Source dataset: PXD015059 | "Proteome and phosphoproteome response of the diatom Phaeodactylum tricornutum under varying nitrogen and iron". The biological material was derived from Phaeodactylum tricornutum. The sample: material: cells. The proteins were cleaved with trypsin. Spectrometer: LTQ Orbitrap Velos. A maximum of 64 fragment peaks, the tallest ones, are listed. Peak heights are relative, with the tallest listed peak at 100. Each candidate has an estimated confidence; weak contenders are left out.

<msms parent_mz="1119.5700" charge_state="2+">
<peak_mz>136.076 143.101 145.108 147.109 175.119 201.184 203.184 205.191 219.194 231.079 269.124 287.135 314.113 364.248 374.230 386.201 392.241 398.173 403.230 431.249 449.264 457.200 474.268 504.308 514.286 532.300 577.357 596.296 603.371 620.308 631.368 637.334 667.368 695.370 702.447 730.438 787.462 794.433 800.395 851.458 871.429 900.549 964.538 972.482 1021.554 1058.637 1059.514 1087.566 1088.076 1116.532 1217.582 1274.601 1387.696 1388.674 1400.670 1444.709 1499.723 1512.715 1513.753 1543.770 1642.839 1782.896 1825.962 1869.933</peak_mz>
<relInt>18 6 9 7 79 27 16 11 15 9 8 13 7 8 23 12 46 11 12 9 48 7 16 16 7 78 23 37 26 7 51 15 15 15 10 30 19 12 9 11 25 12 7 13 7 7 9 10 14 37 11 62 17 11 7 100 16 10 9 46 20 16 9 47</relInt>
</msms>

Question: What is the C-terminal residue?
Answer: Arginine (R)

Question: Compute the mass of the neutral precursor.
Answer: M = (m/z − 1.00728) × 2 = 2237.125 Da.

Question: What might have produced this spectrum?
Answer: (+304.21)-SGM(+15.99)VVGLGTGSTAYYAVER, probability 0.99

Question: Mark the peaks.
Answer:
ion	m/z
y14	1444.709
y1	175.119
b3-CH4SO	532.300
y12	1274.601
b4-CH4SO	631.368
b2	449.264
b1	392.241
y15	1543.770
b3	596.296
y10	1116.532
b5-CH4SO	730.438
y7	871.429
y16	1642.839
b6-CH4SO	787.462
Y immonium	136.076
y13	1387.696
y4	474.268
y18-CH4SO	1782.896
b4	695.370
y5	637.334
precursor-CH4SO++ isotope	1088.076
y2-NH3	287.135
y8	972.482
b7-CH4SO	900.549
y3-NH3	386.201
b5	794.433
y3	403.230
y11	1217.582
b6	851.458
int. AYY	398.173
precursor-CH4SO++	1087.566
b2-H2O	431.249
y9	1059.514
y6	800.395
a1	364.248
b7	964.538
y5-NH3	620.308
b8	1021.554

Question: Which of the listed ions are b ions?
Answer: b1, b2, b3, b4, b5, b6, b7 and b8.